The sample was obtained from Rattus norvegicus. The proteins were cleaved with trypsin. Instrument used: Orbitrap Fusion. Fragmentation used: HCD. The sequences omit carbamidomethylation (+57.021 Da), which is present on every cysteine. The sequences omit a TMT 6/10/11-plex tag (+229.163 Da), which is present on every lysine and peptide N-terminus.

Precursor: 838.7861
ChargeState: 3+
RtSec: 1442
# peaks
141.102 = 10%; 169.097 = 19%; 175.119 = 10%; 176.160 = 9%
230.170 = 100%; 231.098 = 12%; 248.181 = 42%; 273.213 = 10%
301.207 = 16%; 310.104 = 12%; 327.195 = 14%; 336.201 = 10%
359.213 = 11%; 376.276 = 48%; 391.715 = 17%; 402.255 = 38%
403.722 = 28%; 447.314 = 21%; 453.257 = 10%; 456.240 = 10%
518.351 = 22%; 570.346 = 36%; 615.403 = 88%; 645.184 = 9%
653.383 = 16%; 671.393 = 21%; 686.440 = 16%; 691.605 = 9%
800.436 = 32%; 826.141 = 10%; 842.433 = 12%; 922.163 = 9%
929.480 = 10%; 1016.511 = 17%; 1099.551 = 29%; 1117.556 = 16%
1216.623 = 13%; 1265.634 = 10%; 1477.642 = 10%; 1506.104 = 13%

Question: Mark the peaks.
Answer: 141.102 = int PA-CO; 169.097 = int PA; 230.170 = whole tag; 231.098 = int TE; 273.213 = a1; 301.207 = b1; 376.276 = y1; 402.255 = b2; 447.314 = y2; 518.351 = y3; 570.346 = b4; 615.403 = y4; 653.383 = b5-H2O; 671.393 = b5; 686.440 = y5; 800.436 = b6; 929.480 = b7; 1016.511 = b8; 1099.551 = b9-H2O; 1117.556 = b9; 1216.623 = b10

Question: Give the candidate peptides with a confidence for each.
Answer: ATPATEESTVPAAQSSAAPAAK
ID confidence: 99%
Other candidates: nothing close

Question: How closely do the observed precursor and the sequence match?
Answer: Since the calculated m/z is 838.7866, the error works out to -0.6 ppm.